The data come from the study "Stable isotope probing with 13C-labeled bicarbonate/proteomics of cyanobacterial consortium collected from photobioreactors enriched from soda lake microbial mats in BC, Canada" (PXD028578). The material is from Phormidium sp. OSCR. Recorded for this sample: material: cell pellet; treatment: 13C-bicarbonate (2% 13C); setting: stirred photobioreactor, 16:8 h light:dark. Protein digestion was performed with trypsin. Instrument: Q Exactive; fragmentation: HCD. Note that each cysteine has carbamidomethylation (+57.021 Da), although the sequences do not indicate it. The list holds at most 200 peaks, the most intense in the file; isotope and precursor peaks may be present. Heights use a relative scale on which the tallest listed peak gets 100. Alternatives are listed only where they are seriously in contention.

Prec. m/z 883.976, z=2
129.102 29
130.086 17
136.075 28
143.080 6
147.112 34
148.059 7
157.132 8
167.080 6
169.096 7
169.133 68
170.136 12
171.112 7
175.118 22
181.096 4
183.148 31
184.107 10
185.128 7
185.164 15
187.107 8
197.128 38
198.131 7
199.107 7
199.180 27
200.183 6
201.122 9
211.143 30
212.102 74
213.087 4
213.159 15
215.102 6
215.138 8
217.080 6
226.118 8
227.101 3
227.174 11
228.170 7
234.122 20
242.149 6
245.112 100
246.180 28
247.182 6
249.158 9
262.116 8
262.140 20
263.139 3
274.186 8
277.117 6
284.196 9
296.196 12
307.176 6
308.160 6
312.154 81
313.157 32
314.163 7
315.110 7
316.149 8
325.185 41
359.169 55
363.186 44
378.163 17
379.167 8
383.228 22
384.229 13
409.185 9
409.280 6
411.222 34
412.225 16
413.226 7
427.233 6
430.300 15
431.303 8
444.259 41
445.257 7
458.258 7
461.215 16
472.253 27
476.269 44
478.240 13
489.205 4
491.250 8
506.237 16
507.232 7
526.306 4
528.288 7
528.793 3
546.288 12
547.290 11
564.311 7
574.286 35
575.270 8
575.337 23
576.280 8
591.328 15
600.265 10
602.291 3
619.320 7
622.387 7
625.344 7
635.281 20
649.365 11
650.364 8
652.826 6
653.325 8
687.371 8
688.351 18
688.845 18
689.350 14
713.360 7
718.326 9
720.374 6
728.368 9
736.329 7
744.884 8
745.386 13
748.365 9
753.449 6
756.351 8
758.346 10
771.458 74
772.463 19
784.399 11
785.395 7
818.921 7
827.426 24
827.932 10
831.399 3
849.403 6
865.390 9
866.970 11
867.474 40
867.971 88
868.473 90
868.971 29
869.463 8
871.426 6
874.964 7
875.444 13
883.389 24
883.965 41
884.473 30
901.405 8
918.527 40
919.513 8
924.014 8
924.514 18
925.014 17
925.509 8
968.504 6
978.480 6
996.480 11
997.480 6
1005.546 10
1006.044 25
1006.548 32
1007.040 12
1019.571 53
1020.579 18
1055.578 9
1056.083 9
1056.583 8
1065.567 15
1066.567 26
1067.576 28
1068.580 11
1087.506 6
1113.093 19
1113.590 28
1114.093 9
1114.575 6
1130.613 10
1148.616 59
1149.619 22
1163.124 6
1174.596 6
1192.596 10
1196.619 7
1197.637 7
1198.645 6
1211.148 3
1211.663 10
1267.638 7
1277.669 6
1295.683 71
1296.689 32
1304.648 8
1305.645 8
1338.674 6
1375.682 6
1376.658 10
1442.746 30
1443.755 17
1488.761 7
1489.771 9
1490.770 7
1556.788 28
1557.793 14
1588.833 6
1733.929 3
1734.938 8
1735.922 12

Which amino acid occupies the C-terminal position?
Residue: lysine (K).

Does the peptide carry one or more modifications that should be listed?
No reportable modification.

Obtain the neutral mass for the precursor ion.
That works out to 1765.937 Da: (m/z − 1.00728) × 2.

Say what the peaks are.
147.112  y1
262.140  y2
363.186  y3
476.269  y4
575.337  y5
771.458  y7
918.527  y8
1019.571  y9
1148.616  y10
1295.683  y11
1442.746  y12
1556.788  y13
827.426  y14 2+
211.143  b2
325.185  b3
472.253  b4
619.320  b5
748.365  b6
849.403  b7
996.480  b8
1192.596  b10
129.102  y1-H2O
130.086  y1-NH3
245.112  y2-NH3
458.258  y4-H2O
753.449  y7-H2O
1130.613  y10-H2O
1277.669  y11-H2O
713.360  y12-NH3 2+
307.176  b3-H2O
308.160  b3-NH3
602.291  b5-NH3
831.399  b7-H2O
1174.596  b10-H2O
1488.761  b13-NH3
183.148  a2
444.259  a4
591.328  a5
874.964  precursor-H2O 2+
883.965  precursor 2+
296.196  internal PVV
359.169  internal PNF
378.163  internal FET
409.185  internal NFF
409.280  internal PVVL
506.237  internal PNFF
635.281  internal PNFFE
736.329  internal PNFFET
379.167  internal FET iso1
772.463  y7 iso1
827.932  y14 2+ iso1
884.473  precursor 2+ iso1
997.480  b8 iso1
1020.579  y9 iso1
1149.619  y10 iso1
1296.689  y11 iso1
1443.755  y12 iso1
1489.771  b13-NH3 iso1
1490.770  b13-NH3 iso2
1557.793  y13 iso1

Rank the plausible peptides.
LPNFFETFPVVLTDK (confident)

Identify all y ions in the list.
y1, y2, y3, y4, y5, y7, y8, y9, y10, y11, y12, y13 and y14.